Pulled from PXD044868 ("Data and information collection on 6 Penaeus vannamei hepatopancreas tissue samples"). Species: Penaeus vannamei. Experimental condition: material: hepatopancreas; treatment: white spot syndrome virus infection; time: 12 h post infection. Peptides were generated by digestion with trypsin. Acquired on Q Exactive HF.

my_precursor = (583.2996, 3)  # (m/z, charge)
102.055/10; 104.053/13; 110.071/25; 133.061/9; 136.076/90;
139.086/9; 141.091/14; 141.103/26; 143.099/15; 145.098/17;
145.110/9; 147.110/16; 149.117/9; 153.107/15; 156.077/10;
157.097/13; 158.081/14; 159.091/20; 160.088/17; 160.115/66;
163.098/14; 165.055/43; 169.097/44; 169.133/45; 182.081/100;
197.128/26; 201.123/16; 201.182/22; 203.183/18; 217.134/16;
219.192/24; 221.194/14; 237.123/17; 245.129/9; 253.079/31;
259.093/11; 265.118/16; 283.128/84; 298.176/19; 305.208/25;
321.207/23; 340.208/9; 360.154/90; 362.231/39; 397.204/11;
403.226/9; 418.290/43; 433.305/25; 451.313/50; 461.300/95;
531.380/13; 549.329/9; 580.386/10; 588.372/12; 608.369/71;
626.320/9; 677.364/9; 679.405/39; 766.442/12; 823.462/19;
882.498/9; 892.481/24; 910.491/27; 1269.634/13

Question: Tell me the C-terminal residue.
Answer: The residue is tyrosine (Y).

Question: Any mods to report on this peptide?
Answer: Yes, specifically an iTRAQ 8-plex tag on the N-terminus.

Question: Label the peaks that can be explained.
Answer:
- y1 +Y, 182.081
- y2 +T, 283.128
- b1 +[+304.2054]-G, 362.231
- b2 +V, 461.300
- b3 +F, 608.369
- b4 +A, 679.405
- b5 +S, 766.442
- b6 +G, 823.462
- b7 +S, 910.491
- b10 +PFD, 1269.634
- y2-18, 265.118
- b7-18, 892.481
- a2, 433.305
- a7, 882.498
- internal PVT, 298.176
- internal PFD, 360.154
- Y immonium, 136.076

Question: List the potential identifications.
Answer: [+304.2054]-GVFASGSPFDPVTY, 0.99

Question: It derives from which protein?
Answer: Malic enzyme (C7M84_009761, A0A423T5V2), residues 485 to 498.

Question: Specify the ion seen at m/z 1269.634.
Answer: The ion b10 accounts for m/z 1269.634: the first 10 residues (GVFASGSPFD), charge 1+.

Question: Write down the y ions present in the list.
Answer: y1 and y2.